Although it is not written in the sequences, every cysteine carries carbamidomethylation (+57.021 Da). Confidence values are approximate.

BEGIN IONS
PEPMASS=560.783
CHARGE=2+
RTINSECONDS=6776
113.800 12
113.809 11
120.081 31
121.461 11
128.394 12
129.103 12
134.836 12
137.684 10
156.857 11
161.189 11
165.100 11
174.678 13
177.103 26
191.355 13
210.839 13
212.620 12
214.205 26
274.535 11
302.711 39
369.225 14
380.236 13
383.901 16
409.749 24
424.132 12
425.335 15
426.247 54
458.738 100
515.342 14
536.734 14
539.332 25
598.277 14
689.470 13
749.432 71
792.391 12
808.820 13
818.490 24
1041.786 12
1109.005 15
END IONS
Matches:
1) GFPS[Phospho]ILGPPR (confidence 90%)
Modified residues: phosphorylation on S4
Share of listed intensity explained: 39%
Species: Homo sapiens
Order not fixed by the main ion series: G1-F2, P3-I5, P8-R10
Fragment assignments: 458.74 -> y8(2+); 426.25 -> y4; 120.08 -> imm(F); 177.10 -> a2; 539.33 -> y5; 818.49 -> y8-H3PO4; 409.75 -> y8-H3PO4(2+); 369.23 -> y3

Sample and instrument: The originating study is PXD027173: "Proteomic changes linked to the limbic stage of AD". Sample from Homo sapiens. Sample details: material: brain tissue, perirhinal cortex; clinical group: Alzheimer's disease (Braak stage III-IV); extract: Fe(III)-IMAC phosphopeptide enrichment. Peptides were produced with trypsin as the protease. The mass spectrometer used was Q Exactive HF, with HCD as the fragmentation method.